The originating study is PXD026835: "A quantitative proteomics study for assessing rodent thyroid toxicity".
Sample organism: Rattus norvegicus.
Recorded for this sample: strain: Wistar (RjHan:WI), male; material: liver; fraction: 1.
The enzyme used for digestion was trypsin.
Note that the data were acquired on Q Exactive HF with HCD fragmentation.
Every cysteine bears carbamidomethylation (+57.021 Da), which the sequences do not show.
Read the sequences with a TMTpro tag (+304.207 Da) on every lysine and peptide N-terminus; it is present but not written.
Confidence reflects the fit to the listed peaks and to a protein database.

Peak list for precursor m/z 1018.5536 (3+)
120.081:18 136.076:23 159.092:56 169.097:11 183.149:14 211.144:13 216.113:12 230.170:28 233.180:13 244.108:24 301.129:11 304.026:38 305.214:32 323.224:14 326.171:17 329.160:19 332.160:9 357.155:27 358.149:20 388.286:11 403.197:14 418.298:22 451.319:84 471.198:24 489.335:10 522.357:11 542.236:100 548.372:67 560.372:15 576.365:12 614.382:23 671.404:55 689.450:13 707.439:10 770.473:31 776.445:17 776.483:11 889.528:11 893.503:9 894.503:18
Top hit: GLTLSWIGDGNNILHSIMM(+15.99)SAAK
Probability: 0.30
Other candidates: GLTLSWIGDGNNILHSIM(+15.99)MSAAK [0.30]
Same sequence; the site is what is uncertain.
Neutral mass: 3052.639 Da
Assigned peaks (best match):
immonium W: 159.092
cleaved tag: 305.214
y1: 451.319
y2: 522.357
a3: 548.372
b3: 576.365
b4: 689.450
b5: 776.483
y6-64: 894.503